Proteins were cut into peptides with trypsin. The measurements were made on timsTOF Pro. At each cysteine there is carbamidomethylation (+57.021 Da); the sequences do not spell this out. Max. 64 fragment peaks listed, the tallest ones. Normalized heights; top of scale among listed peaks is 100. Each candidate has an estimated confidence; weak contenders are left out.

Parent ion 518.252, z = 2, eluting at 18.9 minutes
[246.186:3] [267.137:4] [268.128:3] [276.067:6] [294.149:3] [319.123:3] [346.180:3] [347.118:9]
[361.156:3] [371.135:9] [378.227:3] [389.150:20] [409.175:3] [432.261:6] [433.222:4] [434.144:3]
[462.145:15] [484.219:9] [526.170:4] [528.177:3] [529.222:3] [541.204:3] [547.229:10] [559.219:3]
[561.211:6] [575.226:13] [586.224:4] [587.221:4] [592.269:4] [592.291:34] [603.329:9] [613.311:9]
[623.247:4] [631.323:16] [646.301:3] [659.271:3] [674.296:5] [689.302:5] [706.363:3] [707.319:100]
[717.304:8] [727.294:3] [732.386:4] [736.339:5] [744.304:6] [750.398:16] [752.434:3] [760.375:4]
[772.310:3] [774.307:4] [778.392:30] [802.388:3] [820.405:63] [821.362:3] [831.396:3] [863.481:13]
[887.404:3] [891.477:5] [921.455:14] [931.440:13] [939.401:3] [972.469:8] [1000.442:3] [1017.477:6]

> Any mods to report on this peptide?
No, there is none to report.

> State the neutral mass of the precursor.
It is 1034.489 Da, since (m/z − 1.00728) × 2 gives that value.

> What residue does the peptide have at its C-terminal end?
Lysine (K)

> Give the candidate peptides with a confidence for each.
NTLDCWVK
Confidence in the match: firm

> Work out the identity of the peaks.
246.19 (y2) | 276.07 (int(DC)) | 319.12 (int(CW-CO)) | 347.12 (int(CW)) | 389.15 (int(LDC)) | 432.26 (y3) | 462.15 (int(DCW)) | 561.21 (int(DCWV)) | 575.23 (int(LDCW)) | 586.22 (b5-H2O) | 587.22 (b5-NH3) | 592.29 (y4) | 689.30 (y5-H2O) | 707.32 (y5) | 772.31 (b6-H2O) | 802.39 (y6-H2O) | 820.41 (y6) | 921.46 (y7)